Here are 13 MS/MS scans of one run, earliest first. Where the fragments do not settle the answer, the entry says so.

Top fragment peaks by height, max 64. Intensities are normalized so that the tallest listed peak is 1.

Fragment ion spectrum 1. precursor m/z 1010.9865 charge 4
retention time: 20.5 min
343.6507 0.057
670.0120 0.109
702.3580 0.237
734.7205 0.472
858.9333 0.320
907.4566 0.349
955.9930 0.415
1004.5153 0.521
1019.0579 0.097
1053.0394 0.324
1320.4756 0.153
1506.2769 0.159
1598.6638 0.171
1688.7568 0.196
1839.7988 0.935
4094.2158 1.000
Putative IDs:
#1 IQSESESSDSHPVVDNQPPPPPPPPQQPAKEEENQPK | about even
Labelled peaks:
343.6507 0.057 [unassigned]
670.0120 0.109 [y18^3+]
702.3580 0.237 [y19^3+]
734.7205 0.472 [y20^3+]
858.9333 0.320 [y15^2+]
907.4566 0.349 [y16^2+]
955.9930 0.415 [y17^2+]
1004.5153 0.521 [y18^2+]
1019.0579 0.097 [unassigned]
1053.0394 0.324 [y19^2+]
1320.4756 0.153 [unassigned]
1506.2769 0.159 [unassigned]
1598.6638 0.171 [unassigned]
1688.7568 0.196 [unassigned]
1839.7988 0.935 [b17]
4094.2158 1.000 [unassigned]

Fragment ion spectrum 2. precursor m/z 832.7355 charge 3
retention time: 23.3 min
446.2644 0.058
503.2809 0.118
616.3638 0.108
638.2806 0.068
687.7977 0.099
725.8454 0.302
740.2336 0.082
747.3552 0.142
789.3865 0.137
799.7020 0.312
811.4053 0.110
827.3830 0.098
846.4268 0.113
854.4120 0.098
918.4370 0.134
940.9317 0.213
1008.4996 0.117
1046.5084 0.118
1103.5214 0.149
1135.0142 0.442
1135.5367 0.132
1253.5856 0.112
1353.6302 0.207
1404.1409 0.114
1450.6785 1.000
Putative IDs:
#1 VKAM(ox)EVDEKPTEDYNDIGGLEK | highly likely
Bond coverage: 9 of 21
Labelled peaks:
446.2644 0.058 [y4]
503.2809 0.118 [y5]
616.3638 0.108 [y6]
638.2806 0.068 [unassigned]
687.7977 0.099 [unassigned]
725.8454 0.302 [y13^2+]
740.2336 0.082 [unassigned]
747.3552 0.142 [unassigned]
789.3865 0.137 [b7]
799.7020 0.312 [unassigned]
811.4053 0.110 [precursor-64^3+]
827.3830 0.098 [unassigned]
846.4268 0.113 [unassigned]
854.4120 0.098 [y15^2+]
918.4370 0.134 [b8]
940.9317 0.213 [b16^2+]
1008.4996 0.117 [y9]
1046.5084 0.118 [b9]
1103.5214 0.149 [unassigned]
1135.0142 0.442 [y20^2+]
1135.5367 0.132 [unassigned]
1253.5856 0.112 [unassigned]
1353.6302 0.207 [y12]
1404.1409 0.114 [unassigned]
1450.6785 1.000 [y13]

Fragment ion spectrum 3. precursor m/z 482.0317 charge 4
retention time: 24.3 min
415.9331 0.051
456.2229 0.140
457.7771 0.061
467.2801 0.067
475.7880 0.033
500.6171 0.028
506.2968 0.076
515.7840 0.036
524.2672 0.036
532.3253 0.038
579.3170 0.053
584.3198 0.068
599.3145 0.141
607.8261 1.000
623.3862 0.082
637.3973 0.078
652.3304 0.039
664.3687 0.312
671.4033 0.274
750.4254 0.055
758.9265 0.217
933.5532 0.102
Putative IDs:
#1 RPSDKPLRLPLQDVYK | highly likely
Bond coverage: 7 of 15
Labelled peaks:
415.9331 0.051 [unassigned]
456.2229 0.140 [b4]
457.7771 0.061 [unassigned]
467.2801 0.067 [unassigned]
475.7880 0.033 [b8^2+]
500.6171 0.028 [unassigned]
506.2968 0.076 [b13^3+]
515.7840 0.036 [unassigned]
524.2672 0.036 [y4]
532.3253 0.038 [b9^2+]
579.3170 0.053 [unassigned]
584.3198 0.068 [b5]
599.3145 0.141 [unassigned]
607.8261 1.000 [unassigned]
623.3862 0.082 [unassigned]
637.3973 0.078 [b11^2+]
652.3304 0.039 [y5]
664.3687 0.312 [unassigned]
671.4033 0.274 [y11^2+]
750.4254 0.055 [b13-17^2+]
758.9265 0.217 [b13^2+]
933.5532 0.102 [unassigned]

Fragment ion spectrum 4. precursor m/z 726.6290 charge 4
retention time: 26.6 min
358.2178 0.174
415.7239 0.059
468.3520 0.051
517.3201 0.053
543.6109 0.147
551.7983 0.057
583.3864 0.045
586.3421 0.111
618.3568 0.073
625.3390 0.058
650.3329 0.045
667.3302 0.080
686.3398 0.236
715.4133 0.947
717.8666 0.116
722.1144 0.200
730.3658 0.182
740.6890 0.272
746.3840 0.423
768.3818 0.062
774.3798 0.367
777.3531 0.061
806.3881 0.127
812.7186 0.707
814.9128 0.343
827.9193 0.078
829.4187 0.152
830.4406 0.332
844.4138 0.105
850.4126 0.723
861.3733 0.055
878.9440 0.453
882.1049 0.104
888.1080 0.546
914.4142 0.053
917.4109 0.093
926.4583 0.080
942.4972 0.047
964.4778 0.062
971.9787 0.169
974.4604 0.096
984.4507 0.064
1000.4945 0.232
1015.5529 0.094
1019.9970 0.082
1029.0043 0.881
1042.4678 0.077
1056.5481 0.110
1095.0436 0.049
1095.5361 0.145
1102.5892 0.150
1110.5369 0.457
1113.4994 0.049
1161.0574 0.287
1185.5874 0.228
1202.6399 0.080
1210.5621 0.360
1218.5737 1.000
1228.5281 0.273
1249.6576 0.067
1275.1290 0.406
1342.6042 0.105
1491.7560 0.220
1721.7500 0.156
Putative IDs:
#1 KIIIDTYGGWGAHGGGAFSGKDPTKVDR | almost certain
Bond coverage: 18 of 27
Labelled peaks:
358.2178 0.174 [unassigned]
415.7239 0.059 [y7^2+]
468.3520 0.051 [b4]
517.3201 0.053 [unassigned]
543.6109 0.147 [y16^3+]
551.7983 0.057 [y10^2+]
583.3864 0.045 [b5]
586.3421 0.111 [unassigned]
618.3568 0.073 [y5]
625.3390 0.058 [y11^2+]
650.3329 0.045 [unassigned]
667.3302 0.080 [y20^3+]
686.3398 0.236 [y21^3+]
715.4133 0.947 [y6]
717.8666 0.116 [y14^2+]
722.1144 0.200 [unassigned]
730.3658 0.182 [b22^3+]
740.6890 0.272 [y22^3+]
746.3840 0.423 [y15^2+]
768.3818 0.062 [unassigned]
774.3798 0.367 [y23^3+]
777.3531 0.061 [unassigned]
806.3881 0.127 [unassigned]
812.7186 0.707 [y24^3+]
814.9128 0.343 [y16^2+]
827.9193 0.078 [b17^2+]
829.4187 0.152 [unassigned]
830.4406 0.332 [y7]
844.4138 0.105 [unassigned]
850.4126 0.723 [unassigned]
861.3733 0.055 [unassigned]
878.9440 0.453 [y18^2+]
882.1049 0.104 [unassigned]
888.1080 0.546 [y26^3+]
914.4142 0.053 [unassigned]
917.4109 0.093 [unassigned]
926.4583 0.080 [unassigned]
942.4972 0.047 [unassigned]
964.4778 0.062 [b20-18^2+]
971.9787 0.169 [y19^2+]
974.4604 0.096 [unassigned]
984.4507 0.064 [unassigned]
1000.4945 0.232 [y20^2+]
1015.5529 0.094 [y9]
1019.9970 0.082 [y21-18^2+]
1029.0043 0.881 [y21^2+]
1042.4678 0.077 [unassigned]
1056.5481 0.110 [unassigned]
1095.0436 0.049 [b22^2+]
1095.5361 0.145 [unassigned]
1102.5892 0.150 [y10]
1110.5369 0.457 [y22^2+]
1113.4994 0.049 [unassigned]
1161.0574 0.287 [y23^2+]
1185.5874 0.228 [b24-17^2+]
1202.6399 0.080 [unassigned]
1210.5621 0.360 [unassigned]
1218.5737 1.000 [y24^2+]
1228.5281 0.273 [unassigned]
1249.6576 0.067 [y11]
1275.1290 0.406 [y25^2+]
1342.6042 0.105 [unassigned]
1491.7560 0.220 [y15]
1721.7500 0.156 [unassigned]

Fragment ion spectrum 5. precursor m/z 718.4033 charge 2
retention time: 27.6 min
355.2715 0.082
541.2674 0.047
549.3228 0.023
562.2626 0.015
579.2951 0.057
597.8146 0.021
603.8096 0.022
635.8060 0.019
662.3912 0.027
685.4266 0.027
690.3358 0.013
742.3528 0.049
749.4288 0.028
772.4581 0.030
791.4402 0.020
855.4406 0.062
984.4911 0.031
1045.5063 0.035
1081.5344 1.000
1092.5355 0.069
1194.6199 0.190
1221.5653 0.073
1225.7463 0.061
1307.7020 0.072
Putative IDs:
#1 KIIPELYPYGSR | almost certain
Bond coverage: 7 of 11
Labelled peaks:
355.2715 0.082 [b3]
541.2674 0.047 [y9^2+]
549.3228 0.023 [unassigned]
562.2626 0.015 [y5-17]
579.2951 0.057 [y5]
597.8146 0.021 [y10^2+]
603.8096 0.022 [unassigned]
635.8060 0.019 [unassigned]
662.3912 0.027 [unassigned]
685.4266 0.027 [unassigned]
690.3358 0.013 [unassigned]
742.3528 0.049 [y6]
749.4288 0.028 [unassigned]
772.4581 0.030 [unassigned]
791.4402 0.020 [unassigned]
855.4406 0.062 [y7]
984.4911 0.031 [y8]
1045.5063 0.035 [unassigned]
1081.5344 1.000 [y9]
1092.5355 0.069 [unassigned]
1194.6199 0.190 [y10]
1221.5653 0.073 [unassigned]
1225.7463 0.061 [unassigned]
1307.7020 0.072 [y11]

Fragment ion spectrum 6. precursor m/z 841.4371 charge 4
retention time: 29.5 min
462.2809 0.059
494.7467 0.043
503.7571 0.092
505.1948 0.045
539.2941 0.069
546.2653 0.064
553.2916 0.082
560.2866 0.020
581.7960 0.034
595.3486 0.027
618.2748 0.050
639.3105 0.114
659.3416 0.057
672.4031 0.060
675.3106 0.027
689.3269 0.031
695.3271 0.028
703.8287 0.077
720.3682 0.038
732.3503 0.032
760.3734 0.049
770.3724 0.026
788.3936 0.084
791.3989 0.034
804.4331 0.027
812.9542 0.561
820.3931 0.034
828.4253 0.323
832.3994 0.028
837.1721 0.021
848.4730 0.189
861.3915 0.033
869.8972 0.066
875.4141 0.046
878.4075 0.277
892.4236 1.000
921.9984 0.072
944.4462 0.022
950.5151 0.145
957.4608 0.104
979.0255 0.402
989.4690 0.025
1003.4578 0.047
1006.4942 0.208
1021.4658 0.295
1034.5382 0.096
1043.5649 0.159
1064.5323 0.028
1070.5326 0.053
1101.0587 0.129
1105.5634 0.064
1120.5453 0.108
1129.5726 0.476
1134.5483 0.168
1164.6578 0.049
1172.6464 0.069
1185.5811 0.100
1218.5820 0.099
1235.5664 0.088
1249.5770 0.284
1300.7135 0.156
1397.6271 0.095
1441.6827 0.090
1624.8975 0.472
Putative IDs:
#1 KKYGQDATNVGDEGGFAPNIQENKEGLELLK | highly likely
Bond coverage: 13 of 30
Labelled peaks:
462.2809 0.059 [unassigned]
494.7467 0.043 [b9-18^2+]
503.7571 0.092 [b9^2+]
505.1948 0.045 [unassigned]
539.2941 0.069 [unassigned]
546.2653 0.064 [unassigned]
553.2916 0.082 [b10^2+]
560.2866 0.020 [unassigned]
581.7960 0.034 [b11^2+]
595.3486 0.027 [unassigned]
618.2748 0.050 [unassigned]
639.3105 0.114 [b12^2+]
659.3416 0.057 [unassigned]
672.4031 0.060 [unassigned]
675.3106 0.027 [unassigned]
689.3269 0.031 [unassigned]
695.3271 0.028 [b13-17^2+]
703.8287 0.077 [b13^2+]
720.3682 0.038 [b6]
732.3503 0.032 [b14^2+]
760.3734 0.049 [unassigned]
770.3724 0.026 [unassigned]
788.3936 0.084 [unassigned]
791.3989 0.034 [b7]
804.4331 0.027 [y14-17^2+]
812.9542 0.561 [y14^2+]
820.3931 0.034 [unassigned]
828.4253 0.323 [unassigned]
832.3994 0.028 [unassigned]
837.1721 0.021 [precursor-17^4+]
848.4730 0.189 [y15^2+]
861.3915 0.033 [b17-17^2+]
869.8972 0.066 [b17^2+]
875.4141 0.046 [b8-17]
878.4075 0.277 [unassigned]
892.4236 1.000 [unassigned]
921.9984 0.072 [y16^2+]
944.4462 0.022 [unassigned]
950.5151 0.145 [y17^2+]
957.4608 0.104 [unassigned]
979.0255 0.402 [y18^2+]
989.4690 0.025 [b9-17]
1003.4578 0.047 [unassigned]
1006.4942 0.208 [b9]
1021.4658 0.295 [unassigned]
1034.5382 0.096 [y19-18^2+]
1043.5649 0.159 [y19^2+]
1064.5323 0.028 [unassigned]
1070.5326 0.053 [unassigned]
1101.0587 0.129 [y20^2+]
1105.5634 0.064 [b10]
1120.5453 0.108 [y21-18^2+]
1129.5726 0.476 [y21^2+]
1134.5483 0.168 [unassigned]
1164.6578 0.049 [unassigned]
1172.6464 0.069 [y10]
1185.5811 0.100 [unassigned]
1218.5820 0.099 [unassigned]
1235.5664 0.088 [unassigned]
1249.5770 0.284 [unassigned]
1300.7135 0.156 [y11]
1397.6271 0.095 [unassigned]
1441.6827 0.090 [unassigned]
1624.8975 0.472 [y14]
Likely co-fragmented peptide: AVLM(ox)DLEPGTM(ox)DSLR, 2+, precursor 840.41. Ions: b6 (659.3416), y8 (892.4236), y9 (1021.4658), y10 (1134.5483), y11 (1249.5770)

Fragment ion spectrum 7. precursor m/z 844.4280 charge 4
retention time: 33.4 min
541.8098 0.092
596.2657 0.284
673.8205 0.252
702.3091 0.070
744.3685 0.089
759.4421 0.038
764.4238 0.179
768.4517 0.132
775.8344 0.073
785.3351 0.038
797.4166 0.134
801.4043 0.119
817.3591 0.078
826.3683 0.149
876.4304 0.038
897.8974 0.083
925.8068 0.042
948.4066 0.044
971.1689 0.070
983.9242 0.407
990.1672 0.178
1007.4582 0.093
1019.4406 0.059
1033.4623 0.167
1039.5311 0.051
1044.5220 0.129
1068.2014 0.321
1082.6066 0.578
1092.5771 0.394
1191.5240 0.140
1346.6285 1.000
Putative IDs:
#1 TAAYGHFGRDDPDFTWEVVKPLKWDKPQA | highly likely
Bond coverage: 12 of 28
Labelled peaks:
541.8098 0.092 [y9^2+]
596.2657 0.284 [b11^2+]
673.8205 0.252 [unassigned]
702.3091 0.070 [b13^2+]
744.3685 0.089 [y6]
759.4421 0.038 [unassigned]
764.4238 0.179 [unassigned]
768.4517 0.132 [unassigned]
775.8344 0.073 [b14^2+]
785.3351 0.038 [unassigned]
797.4166 0.134 [unassigned]
801.4043 0.119 [y27^4+]
817.3591 0.078 [b15-18^2+]
826.3683 0.149 [b15^2+]
876.4304 0.038 [unassigned]
897.8974 0.083 [unassigned]
925.8068 0.042 [unassigned]
948.4066 0.044 [unassigned]
971.1689 0.070 [y24^3+]
983.9242 0.407 [b17^2+]
990.1672 0.178 [y25^3+]
1007.4582 0.093 [unassigned]
1019.4406 0.059 [unassigned]
1033.4623 0.167 [b18^2+]
1039.5311 0.051 [unassigned]
1044.5220 0.129 [y26^3+]
1068.2014 0.321 [y27^3+]
1082.6066 0.578 [y9]
1092.5771 0.394 [y18^2+]
1191.5240 0.140 [b11]
1346.6285 1.000 [unassigned]

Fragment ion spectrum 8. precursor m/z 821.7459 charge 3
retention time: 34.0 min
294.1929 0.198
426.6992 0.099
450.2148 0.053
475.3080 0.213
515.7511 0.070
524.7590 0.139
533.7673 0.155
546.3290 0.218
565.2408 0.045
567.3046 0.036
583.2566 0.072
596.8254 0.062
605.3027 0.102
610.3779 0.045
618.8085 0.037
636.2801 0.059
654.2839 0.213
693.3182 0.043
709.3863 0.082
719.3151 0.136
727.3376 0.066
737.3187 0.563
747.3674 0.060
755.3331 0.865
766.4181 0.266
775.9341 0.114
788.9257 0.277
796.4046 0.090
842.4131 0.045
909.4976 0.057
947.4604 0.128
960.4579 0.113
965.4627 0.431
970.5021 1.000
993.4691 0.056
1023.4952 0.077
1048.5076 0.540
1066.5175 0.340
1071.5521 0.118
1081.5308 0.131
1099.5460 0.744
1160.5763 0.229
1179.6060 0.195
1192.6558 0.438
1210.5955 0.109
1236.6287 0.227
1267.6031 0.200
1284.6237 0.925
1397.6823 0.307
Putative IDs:
#1 THTQDATPLTLGQEFGGYATQVK | almost certain
Bond coverage: 13 of 22
Labelled peaks:
294.1929 0.198 [unassigned]
426.6992 0.099 [b8^2+]
450.2148 0.053 [b4-18]
475.3080 0.213 [unassigned]
515.7511 0.070 [unassigned]
524.7590 0.139 [b10-18^2+]
533.7673 0.155 [b10^2+]
546.3290 0.218 [y5]
565.2408 0.045 [b5-18]
567.3046 0.036 [unassigned]
583.2566 0.072 [b5]
596.8254 0.062 [unassigned]
605.3027 0.102 [y11-18^2+]
610.3779 0.045 [unassigned]
618.8085 0.037 [b12^2+]
636.2801 0.059 [b6-18]
654.2839 0.213 [b6]
693.3182 0.043 [unassigned]
709.3863 0.082 [y6]
719.3151 0.136 [unassigned]
727.3376 0.066 [a7]
737.3187 0.563 [b7-18]
747.3674 0.060 [b14^2+]
755.3331 0.865 [b7]
766.4181 0.266 [y7]
775.9341 0.114 [unassigned]
788.9257 0.277 [unassigned]
796.4046 0.090 [unassigned]
842.4131 0.045 [unassigned]
909.4976 0.057 [unassigned]
947.4604 0.128 [b9-18]
960.4579 0.113 [unassigned]
965.4627 0.431 [b9]
970.5021 1.000 [y9]
993.4691 0.056 [unassigned]
1023.4952 0.077 [unassigned]
1048.5076 0.540 [b10-18]
1066.5175 0.340 [b10]
1071.5521 0.118 [unassigned]
1081.5308 0.131 [y10-18]
1099.5460 0.744 [y10]
1160.5763 0.229 [unassigned]
1179.6060 0.195 [b11]
1192.6558 0.438 [unassigned]
1210.5955 0.109 [y11-17]
1236.6287 0.227 [b12]
1267.6031 0.200 [y12-17]
1284.6237 0.925 [y12]
1397.6823 0.307 [y13]

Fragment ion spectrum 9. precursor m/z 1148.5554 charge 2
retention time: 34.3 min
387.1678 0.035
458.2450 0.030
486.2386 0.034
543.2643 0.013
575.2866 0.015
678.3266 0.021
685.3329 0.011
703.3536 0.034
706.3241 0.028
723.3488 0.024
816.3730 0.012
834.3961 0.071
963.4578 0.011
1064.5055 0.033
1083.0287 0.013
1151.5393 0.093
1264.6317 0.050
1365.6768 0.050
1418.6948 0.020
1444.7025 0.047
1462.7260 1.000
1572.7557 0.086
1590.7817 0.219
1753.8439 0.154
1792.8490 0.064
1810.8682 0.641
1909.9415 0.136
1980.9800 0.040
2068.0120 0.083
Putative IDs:
#1 MPSAVGYQPTLSTEMGTLQER | almost certain
Bond coverage: 13 of 20
Labelled peaks:
387.1678 0.035 [b4]
458.2450 0.030 [a5]
486.2386 0.034 [b5]
543.2643 0.013 [b6]
575.2866 0.015 [int(PSAVGY)]
678.3266 0.021 [a7]
685.3329 0.011 [unassigned]
703.3536 0.034 [unassigned]
706.3241 0.028 [b7]
723.3488 0.024 [y13-17^2+]
816.3730 0.012 [b8-18]
834.3961 0.071 [unassigned]
963.4578 0.011 [y8]
1064.5055 0.033 [y9]
1083.0287 0.013 [y20^2+]
1151.5393 0.093 [y10]
1264.6317 0.050 [y11]
1365.6768 0.050 [y12]
1418.6948 0.020 [unassigned]
1444.7025 0.047 [unassigned]
1462.7260 1.000 [y13]
1572.7557 0.086 [y14-18]
1590.7817 0.219 [y14]
1753.8439 0.154 [y15]
1792.8490 0.064 [y16-18]
1810.8682 0.641 [y16]
1909.9415 0.136 [y17]
1980.9800 0.040 [y18]
2068.0120 0.083 [y19]

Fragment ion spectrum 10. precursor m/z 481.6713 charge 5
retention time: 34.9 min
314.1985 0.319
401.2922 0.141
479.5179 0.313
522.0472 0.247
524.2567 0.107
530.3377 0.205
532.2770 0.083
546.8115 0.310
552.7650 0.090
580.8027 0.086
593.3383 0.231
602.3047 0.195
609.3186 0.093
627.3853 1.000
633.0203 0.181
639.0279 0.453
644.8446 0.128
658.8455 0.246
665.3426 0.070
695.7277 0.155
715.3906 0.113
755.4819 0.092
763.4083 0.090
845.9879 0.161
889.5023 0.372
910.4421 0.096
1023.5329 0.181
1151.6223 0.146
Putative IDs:
#1 GYVGIHSSGFRDFLLKPELLR | highly likely
Bond coverage: 8 of 20
Labelled peaks:
314.1985 0.319 [y5^2+]
401.2922 0.141 [y3]
479.5179 0.313 [unassigned]
522.0472 0.247 [unassigned]
524.2567 0.107 [unassigned]
530.3377 0.205 [y4]
532.2770 0.083 [unassigned]
546.8115 0.310 [unassigned]
552.7650 0.090 [unassigned]
580.8027 0.086 [unassigned]
593.3383 0.231 [y15^3+]
602.3047 0.195 [unassigned]
609.3186 0.093 [b6-18]
627.3853 1.000 [y5]
633.0203 0.181 [unassigned]
639.0279 0.453 [y16^3+]
644.8446 0.128 [unassigned]
658.8455 0.246 [unassigned]
665.3426 0.070 [unassigned]
695.7277 0.155 [y18^3+]
715.3906 0.113 [unassigned]
755.4819 0.092 [y6]
763.4083 0.090 [unassigned]
845.9879 0.161 [y14^2+]
889.5023 0.372 [y15^2+]
910.4421 0.096 [unassigned]
1023.5329 0.181 [unassigned]
1151.6223 0.146 [unassigned]

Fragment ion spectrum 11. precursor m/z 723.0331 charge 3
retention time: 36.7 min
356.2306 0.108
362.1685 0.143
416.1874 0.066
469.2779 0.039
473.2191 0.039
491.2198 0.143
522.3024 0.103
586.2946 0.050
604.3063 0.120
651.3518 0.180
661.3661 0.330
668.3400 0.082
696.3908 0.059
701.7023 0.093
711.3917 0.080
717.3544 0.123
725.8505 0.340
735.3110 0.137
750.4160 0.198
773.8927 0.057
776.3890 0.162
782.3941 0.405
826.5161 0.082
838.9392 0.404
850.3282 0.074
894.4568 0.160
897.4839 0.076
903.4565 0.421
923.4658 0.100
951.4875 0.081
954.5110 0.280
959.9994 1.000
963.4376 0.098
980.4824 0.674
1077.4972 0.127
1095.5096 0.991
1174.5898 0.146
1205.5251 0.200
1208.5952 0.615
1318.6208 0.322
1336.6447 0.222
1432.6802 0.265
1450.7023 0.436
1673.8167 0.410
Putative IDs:
#1 TM(ox)LELLNQLDGFDSRGDVK | almost certain
Bond coverage: 12 of 18
Labelled peaks:
356.2306 0.108 [unassigned]
362.1685 0.143 [unassigned]
416.1874 0.066 [int(DSRG)]
469.2779 0.039 [int(LLNQ)]
473.2191 0.039 [unassigned]
491.2198 0.143 [b4]
522.3024 0.103 [unassigned]
586.2946 0.050 [b5-18]
604.3063 0.120 [b5]
651.3518 0.180 [unassigned]
661.3661 0.330 [y6]
668.3400 0.082 [unassigned]
696.3908 0.059 [unassigned]
701.7023 0.093 [precursor-64^3+]
711.3917 0.080 [unassigned]
717.3544 0.123 [precursor-17^3+]
725.8505 0.340 [y13^2+]
735.3110 0.137 [unassigned]
750.4160 0.198 [unassigned]
773.8927 0.057 [y14-17^2+]
776.3890 0.162 [y7]
782.3941 0.405 [y14^2+]
826.5161 0.082 [unassigned]
838.9392 0.404 [y15^2+]
850.3282 0.074 [unassigned]
894.4568 0.160 [y16-18^2+]
897.4839 0.076 [unassigned]
903.4565 0.421 [y16^2+]
923.4658 0.100 [y8]
951.4875 0.081 [y17-17^2+]
954.5110 0.280 [unassigned]
959.9994 1.000 [y17^2+]
963.4376 0.098 [unassigned]
980.4824 0.674 [y9]
1077.4972 0.127 [y10-18]
1095.5096 0.991 [y10]
1174.5898 0.146 [unassigned]
1205.5251 0.200 [unassigned]
1208.5952 0.615 [y11]
1318.6208 0.322 [unassigned]
1336.6447 0.222 [y12]
1432.6802 0.265 [y13-18]
1450.7023 0.436 [y13]
1673.8167 0.410 [unassigned]

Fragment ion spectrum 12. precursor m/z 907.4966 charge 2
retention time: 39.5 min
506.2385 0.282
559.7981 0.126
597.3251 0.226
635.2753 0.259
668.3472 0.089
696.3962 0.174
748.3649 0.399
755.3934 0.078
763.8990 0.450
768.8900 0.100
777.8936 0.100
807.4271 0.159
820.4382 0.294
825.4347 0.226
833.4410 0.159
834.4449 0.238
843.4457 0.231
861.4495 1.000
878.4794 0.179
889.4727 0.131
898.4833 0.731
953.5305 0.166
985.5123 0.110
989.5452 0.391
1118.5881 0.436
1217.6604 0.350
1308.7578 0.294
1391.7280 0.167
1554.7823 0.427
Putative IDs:
#1 ARYDEIIKEVSSYLK | almost certain
Bond coverage: 10 of 14
Labelled peaks:
506.2385 0.282 [b4]
559.7981 0.126 [b9^2+]
597.3251 0.226 [y5]
635.2753 0.259 [b5]
668.3472 0.089 [unassigned]
696.3962 0.174 [y6]
748.3649 0.399 [b6]
755.3934 0.078 [unassigned]
763.8990 0.450 [unassigned]
768.8900 0.100 [b13-18^2+]
777.8936 0.100 [b13^2+]
807.4271 0.159 [y7-18]
820.4382 0.294 [unassigned]
825.4347 0.226 [y7]
833.4410 0.159 [unassigned]
834.4449 0.238 [b14^2+]
843.4457 0.231 [b7-18]
861.4495 1.000 [b7]
878.4794 0.179 [unassigned]
889.4727 0.131 [unassigned]
898.4833 0.731 [precursor-18^2+]
953.5305 0.166 [y8]
985.5123 0.110 [unassigned]
989.5452 0.391 [b8]
1118.5881 0.436 [b9]
1217.6604 0.350 [b10]
1308.7578 0.294 [y11]
1391.7280 0.167 [b12]
1554.7823 0.427 [b13]

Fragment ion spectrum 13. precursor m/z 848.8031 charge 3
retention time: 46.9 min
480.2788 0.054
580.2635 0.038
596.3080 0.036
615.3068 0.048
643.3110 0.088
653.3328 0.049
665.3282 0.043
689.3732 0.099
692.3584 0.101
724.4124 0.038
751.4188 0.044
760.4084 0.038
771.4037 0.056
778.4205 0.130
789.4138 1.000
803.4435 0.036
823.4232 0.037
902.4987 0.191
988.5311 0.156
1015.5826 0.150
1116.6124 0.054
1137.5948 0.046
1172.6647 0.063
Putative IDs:
#1 IAGFLFEPIQGEAGVIIPPDGYLK | highly likely
Bond coverage: 8 of 23
Labelled peaks:
480.2788 0.054 [y4]
580.2635 0.038 [unassigned]
596.3080 0.036 [int(PIQGEA)]
615.3068 0.048 [unassigned]
643.3110 0.088 [int(PPDGYL)]
653.3328 0.049 [unassigned]
665.3282 0.043 [unassigned]
689.3732 0.099 [unassigned]
692.3584 0.101 [y6]
724.4124 0.038 [unassigned]
751.4188 0.044 [unassigned]
760.4084 0.038 [b7-18]
771.4037 0.056 [y7-18]
778.4205 0.130 [b7]
789.4138 1.000 [y7]
803.4435 0.036 [unassigned]
823.4232 0.037 [unassigned]
902.4987 0.191 [y8]
988.5311 0.156 [b9]
1015.5826 0.150 [y9]
1116.6124 0.054 [b10]
1137.5948 0.046 [unassigned]
1172.6647 0.063 [unassigned]

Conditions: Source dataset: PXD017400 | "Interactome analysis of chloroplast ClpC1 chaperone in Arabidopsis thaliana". The biological material was derived from Arabidopsis thaliana. Conditions of this sample: material: rosette leaf, StrepTactin affinity eluate. The protease here was trypsin. Data were collected on Q Exactive.